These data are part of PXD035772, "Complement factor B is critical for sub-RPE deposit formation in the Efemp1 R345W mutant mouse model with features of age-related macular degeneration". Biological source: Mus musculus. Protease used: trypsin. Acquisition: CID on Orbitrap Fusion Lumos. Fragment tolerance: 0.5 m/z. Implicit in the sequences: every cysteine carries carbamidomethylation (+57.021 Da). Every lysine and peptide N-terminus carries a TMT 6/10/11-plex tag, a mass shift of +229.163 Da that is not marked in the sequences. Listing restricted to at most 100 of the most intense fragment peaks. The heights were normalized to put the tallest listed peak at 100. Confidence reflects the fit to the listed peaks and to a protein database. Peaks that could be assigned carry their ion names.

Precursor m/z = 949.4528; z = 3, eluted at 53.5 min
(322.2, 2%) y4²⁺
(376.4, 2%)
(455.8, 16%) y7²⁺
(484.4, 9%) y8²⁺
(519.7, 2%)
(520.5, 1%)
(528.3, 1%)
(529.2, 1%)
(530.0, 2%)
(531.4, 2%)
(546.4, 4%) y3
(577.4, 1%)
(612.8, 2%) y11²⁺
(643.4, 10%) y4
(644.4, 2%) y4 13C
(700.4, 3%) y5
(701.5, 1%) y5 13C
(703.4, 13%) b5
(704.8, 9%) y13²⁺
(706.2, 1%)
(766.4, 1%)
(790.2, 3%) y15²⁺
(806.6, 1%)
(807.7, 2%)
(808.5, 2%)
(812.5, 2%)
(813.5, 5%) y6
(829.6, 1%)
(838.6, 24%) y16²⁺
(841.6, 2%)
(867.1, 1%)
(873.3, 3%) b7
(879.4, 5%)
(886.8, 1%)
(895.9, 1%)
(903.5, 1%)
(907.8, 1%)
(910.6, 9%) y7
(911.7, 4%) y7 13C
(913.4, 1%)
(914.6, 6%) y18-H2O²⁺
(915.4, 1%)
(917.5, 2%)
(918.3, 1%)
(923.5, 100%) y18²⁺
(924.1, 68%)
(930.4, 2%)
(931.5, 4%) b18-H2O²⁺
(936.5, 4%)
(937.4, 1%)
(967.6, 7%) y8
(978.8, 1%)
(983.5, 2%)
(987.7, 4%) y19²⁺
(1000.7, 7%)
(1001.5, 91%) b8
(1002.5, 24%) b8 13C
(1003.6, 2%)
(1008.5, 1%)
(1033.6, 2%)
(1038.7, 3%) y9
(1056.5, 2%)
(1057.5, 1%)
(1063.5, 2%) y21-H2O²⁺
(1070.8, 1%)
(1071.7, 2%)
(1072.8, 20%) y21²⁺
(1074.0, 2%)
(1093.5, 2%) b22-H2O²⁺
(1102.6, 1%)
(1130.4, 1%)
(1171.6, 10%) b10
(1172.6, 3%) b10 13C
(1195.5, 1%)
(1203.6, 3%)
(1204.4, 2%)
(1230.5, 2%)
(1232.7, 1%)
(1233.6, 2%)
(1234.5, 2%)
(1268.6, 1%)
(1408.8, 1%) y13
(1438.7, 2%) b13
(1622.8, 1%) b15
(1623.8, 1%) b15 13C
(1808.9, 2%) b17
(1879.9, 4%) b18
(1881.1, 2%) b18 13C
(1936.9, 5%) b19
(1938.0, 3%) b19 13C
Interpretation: GEDGDP[Oxidation]GQP[Oxidation]GPP[Oxidation]GPSGEAGPP[Oxidation]GPP[Oxidation]GK
Match confidence: fair, 75%